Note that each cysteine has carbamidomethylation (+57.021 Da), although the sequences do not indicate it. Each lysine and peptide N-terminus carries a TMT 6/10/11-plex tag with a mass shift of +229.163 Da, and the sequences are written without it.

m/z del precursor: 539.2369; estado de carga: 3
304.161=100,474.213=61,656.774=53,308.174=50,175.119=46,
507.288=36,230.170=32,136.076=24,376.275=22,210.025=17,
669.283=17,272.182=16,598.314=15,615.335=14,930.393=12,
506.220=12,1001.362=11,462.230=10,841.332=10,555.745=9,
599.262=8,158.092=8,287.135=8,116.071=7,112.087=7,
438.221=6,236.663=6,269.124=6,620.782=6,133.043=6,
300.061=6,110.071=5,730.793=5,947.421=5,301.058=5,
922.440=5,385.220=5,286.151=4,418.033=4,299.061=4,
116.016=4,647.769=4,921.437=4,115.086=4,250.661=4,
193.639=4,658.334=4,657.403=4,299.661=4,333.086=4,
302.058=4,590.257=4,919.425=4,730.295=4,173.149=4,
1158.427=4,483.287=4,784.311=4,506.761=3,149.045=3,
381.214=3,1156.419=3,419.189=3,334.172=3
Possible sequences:
#1 RNDCGDYSDER [0.99]
Modified residues: only the fixed ones
Precursor error: -0.4 ppm
Bond coverage: 10 of 10
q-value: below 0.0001
From protein: Low-density lipoprotein receptor-related protein 2 (Lrp2, A2ARV4)
Position in protein: 3017-3027
Protein's organism: Mus musculus
Measured neutral mass: 1614.689 Da
Order not shown by the fragments: none
Ions assigned:
imm R-NH3: 112.087
imm C(cam): 133.043
imm Y: 136.076
y1-NH3: 158.092
y1: 175.119
b1 2+: 193.639
intact tag: 230.170
b2 2+: 250.661
y2-H2O: 286.151
y2-NH3: 287.135
b3-NH3 2+: 299.661
y2: 304.161
b3 2+: 308.174
int(DCG): 333.086
y3: 419.189
b6 2+: 474.213
b2-NH3: 483.287
y4: 506.220
b7 2+: 555.745
b8-H2O 2+: 590.257
b3-NH3: 598.314
b8 2+: 599.262
b3: 615.335
b9-H2O 2+: 647.769
b9 2+: 656.774
y5: 669.283
y6: 784.311
y7: 841.332
a6: 919.425
b6-NH3: 930.393
b6: 947.421
y8: 1001.362

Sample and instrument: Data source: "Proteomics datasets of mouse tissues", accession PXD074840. organism=Mus musculus. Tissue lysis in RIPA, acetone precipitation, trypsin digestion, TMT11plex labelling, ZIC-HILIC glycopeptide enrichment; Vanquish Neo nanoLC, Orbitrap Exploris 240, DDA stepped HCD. Conditions of this sample: strain: C57BL/6N; sex: male and female mixed in TMT set. The proteins had been digested by trypsin. Data were collected with HCD fragmentation on Orbitrap Exploris 240.